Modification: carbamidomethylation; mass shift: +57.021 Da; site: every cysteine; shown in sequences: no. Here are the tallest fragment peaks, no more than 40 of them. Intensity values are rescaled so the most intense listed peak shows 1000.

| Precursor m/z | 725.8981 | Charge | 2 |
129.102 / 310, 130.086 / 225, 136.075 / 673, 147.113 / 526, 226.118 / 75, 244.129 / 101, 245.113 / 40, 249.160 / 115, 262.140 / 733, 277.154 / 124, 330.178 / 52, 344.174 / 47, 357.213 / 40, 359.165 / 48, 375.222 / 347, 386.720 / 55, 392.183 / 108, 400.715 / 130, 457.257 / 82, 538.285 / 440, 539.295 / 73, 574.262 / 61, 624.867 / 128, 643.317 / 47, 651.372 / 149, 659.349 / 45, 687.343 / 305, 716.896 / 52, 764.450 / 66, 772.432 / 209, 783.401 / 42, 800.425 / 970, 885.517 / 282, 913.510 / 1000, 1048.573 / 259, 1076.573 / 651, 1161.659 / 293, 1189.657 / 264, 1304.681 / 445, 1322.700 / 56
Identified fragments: y_1-H2O 129.10 | y_1-NH3 130.09 | Imm-Y 136.08 | y_1 147.11 | y_2-H2O 244.13 | y_2-NH3 245.11 | int IY-CO 249.16 | y_2 262.14 | int IY 277.15 | b_6++ 344.17 | y_3-H2O 357.21 | b_3 359.17 | y_3 375.22 | int YLD 392.18 | b_7++ 400.72 | b_8++ 457.26 | y_4 538.29 | b_5 574.26 | y_10++ 624.87 | y_5 651.37 | a_6 659.35 | b_6 687.34 | precursor-H2O++ 716.90 | y_6 764.45 | a_7 772.43 | b_7-NH3 783.40 | b_7 800.43 | a_8 885.52 | b_8 913.51 | a_9 1048.57 | b_9 1076.57 | a_10 1161.66 | b_10 1189.66 | b_11 1304.68
Proposed sequence: SDRNTLIIYLDK, 99%
Modified residues: none; Molecular formula: C64H107N17O21; Matched intensity: 96%; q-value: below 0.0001; Protein's organism: Homo sapiens; Neutral mass: 1449.782 Da; Cleavage: one end was not made by the enzyme

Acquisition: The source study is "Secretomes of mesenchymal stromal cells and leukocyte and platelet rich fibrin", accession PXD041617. The material is from Homo sapiens. The proteins were cleaved with trypsin. Acquisition details: instrument LTQ Orbitrap Elite, fragmentation HCD.